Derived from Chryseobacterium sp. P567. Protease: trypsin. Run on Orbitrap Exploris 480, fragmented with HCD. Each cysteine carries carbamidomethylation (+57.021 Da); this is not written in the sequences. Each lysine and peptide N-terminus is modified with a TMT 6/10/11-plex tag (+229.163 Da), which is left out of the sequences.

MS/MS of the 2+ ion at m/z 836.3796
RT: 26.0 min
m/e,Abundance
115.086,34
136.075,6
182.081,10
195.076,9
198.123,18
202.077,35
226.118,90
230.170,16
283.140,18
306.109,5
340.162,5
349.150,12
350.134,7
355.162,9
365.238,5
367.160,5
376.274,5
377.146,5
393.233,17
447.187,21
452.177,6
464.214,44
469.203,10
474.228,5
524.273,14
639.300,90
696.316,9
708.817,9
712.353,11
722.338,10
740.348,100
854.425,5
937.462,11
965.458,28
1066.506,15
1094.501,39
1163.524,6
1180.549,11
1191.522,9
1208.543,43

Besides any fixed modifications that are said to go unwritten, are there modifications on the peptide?
No reportable modification.

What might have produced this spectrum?
YMDTPQENPQGY (99%)

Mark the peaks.
Y immonium at 136.075, y1 at 182.081, internal PQ-CO at 198.123, internal PQ at 226.118, whole tag at 230.170, internal PQG at 283.140, internal NPQ at 340.162, y3-H2O at 349.150, y3-NH3 at 350.134, internal PQE at 355.162, a1 at 365.238, y3 at 367.160, b1 at 393.233, y4-NH3 at 447.187, y4 at 464.214, internal PQEN at 469.203, b2 at 524.273, b3 at 639.300, a4 at 712.353, b4-H2O at 722.338, b4 at 740.348, a6 at 937.462, b6 at 965.458, a7 at 1066.506, b7 at 1094.501, a8 at 1180.549, b8-NH3 at 1191.522, b8 at 1208.543

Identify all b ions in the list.
b1, b2, b3, b4, b6, b7 and b8.